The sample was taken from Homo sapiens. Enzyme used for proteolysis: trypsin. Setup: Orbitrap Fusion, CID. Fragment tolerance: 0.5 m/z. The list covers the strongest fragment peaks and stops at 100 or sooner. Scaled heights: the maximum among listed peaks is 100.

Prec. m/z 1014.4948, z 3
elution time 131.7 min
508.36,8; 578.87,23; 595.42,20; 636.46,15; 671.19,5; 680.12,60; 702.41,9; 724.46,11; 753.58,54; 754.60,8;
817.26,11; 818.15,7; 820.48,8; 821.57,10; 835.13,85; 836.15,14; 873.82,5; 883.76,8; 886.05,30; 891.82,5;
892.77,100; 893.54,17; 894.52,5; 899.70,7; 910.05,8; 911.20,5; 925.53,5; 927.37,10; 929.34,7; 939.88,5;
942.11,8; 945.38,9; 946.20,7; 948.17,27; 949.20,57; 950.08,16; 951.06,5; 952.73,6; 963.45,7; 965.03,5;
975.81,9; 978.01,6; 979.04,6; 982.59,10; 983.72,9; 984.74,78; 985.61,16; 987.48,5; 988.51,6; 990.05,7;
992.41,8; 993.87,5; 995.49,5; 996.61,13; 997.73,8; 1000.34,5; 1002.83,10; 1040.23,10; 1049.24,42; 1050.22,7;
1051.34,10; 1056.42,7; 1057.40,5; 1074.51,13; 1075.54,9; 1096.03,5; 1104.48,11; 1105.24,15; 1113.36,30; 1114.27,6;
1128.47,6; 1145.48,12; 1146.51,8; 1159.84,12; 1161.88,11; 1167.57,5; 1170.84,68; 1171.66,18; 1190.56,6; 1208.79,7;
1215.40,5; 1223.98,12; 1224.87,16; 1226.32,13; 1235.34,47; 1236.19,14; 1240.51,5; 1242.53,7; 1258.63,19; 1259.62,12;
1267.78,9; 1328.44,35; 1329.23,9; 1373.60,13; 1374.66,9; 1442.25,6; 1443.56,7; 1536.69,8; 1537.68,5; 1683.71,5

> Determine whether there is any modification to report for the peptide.
Yes, the following: a TMTpro tag on K17 and a TMTpro tag on K21.

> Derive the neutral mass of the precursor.
Applying (m/z − 1.00728) × 3 yields 3040.463 Da.

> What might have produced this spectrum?
1. AEGEWEDQEALDYFSDK(+304.21)ESGK(+304.21): 99%

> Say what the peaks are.
508.36 (y2) | 578.87 (y5++) | 595.42 (y3) | 636.46 (y6++) | 680.12 (y7++) | 702.41 (b6) | 724.46 (y4) | 753.58 (y8++) | 817.26 (b7) | 818.15 (b7 iso1) | 835.13 (y9++) | 886.05 (b15++ or y17+++) | 892.77 (y10++) | 927.37 (b8-H2O) | 945.38 (b8) | 946.20 (b8 iso1) | 948.17 (y19+++) | 949.20 (y11++) | 984.74 (y12++) | 1040.23 (y13-H2O++) | 1049.24 (y13++) | 1056.42 (b9-H2O) | 1074.51 (b9) | 1075.54 (b9 iso1) | 1113.36 (y14++) | 1145.48 (b10) | 1146.51 (b10 iso1) | 1159.84 (b17++) | 1170.84 (y15++) | 1223.98 (b18++) | 1226.32 (y16-H2O++) | 1235.34 (y16++) | 1240.51 (b11-H2O) | 1258.63 (b11 or b19-H2O++) | 1267.78 (b19++) | 1328.44 (y17++) | 1373.60 (b12) | 1374.66 (b12 iso1) | 1536.69 (b13) | 1537.68 (b13 iso1) | 1683.71 (b14)